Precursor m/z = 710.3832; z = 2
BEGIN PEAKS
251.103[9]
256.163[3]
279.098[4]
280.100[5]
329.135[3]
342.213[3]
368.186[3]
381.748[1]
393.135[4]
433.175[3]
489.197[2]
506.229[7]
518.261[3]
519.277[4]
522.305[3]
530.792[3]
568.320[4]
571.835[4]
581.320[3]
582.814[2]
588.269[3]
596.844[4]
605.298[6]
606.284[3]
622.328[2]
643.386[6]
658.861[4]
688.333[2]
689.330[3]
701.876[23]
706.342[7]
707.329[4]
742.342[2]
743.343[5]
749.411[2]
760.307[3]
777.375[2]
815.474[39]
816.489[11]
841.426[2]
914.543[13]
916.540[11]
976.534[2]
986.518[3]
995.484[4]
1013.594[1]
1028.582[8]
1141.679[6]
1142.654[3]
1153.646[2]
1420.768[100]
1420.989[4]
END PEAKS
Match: DYLNVTAVHLFK (99%)
PTMs: none | Formula: C67H102N16O18 | Precursor mass error: -2.8 ppm | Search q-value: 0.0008 | Protein: Coagulation factor XIII A chain (F13a1, Q8BH61) | Protein positions: 44-55 | Protein's organism: Mus musculus | Measured neutral mass: 1418.752 Da | Residues whose order the peaks leave open: D1-Y2, V8-K12
Marked peaks: 251.103 = a2, 279.098 = b2, 489.197 = b4-NH3, 506.229 = b4, 588.269 = b5-NH3, 605.298 = b5, 643.386 = y5, 688.333 = b6-H2O, 701.876 = p-NH3 2+, 706.342 = b6, 777.375 = b7, 815.474 = y7, 914.543 = y8, 995.484 = b9-H2O, 1028.582 = y9, 1141.679 = y10

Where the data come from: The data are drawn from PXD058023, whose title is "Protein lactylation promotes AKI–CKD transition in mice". This one is from Mus musculus. Sample conditions: material: kidney. Peptides were produced with trypsin as the protease. MS/MS acquired on timsTOF Pro. Fragments with a clear isotope pattern were recalculated as singly charged ions.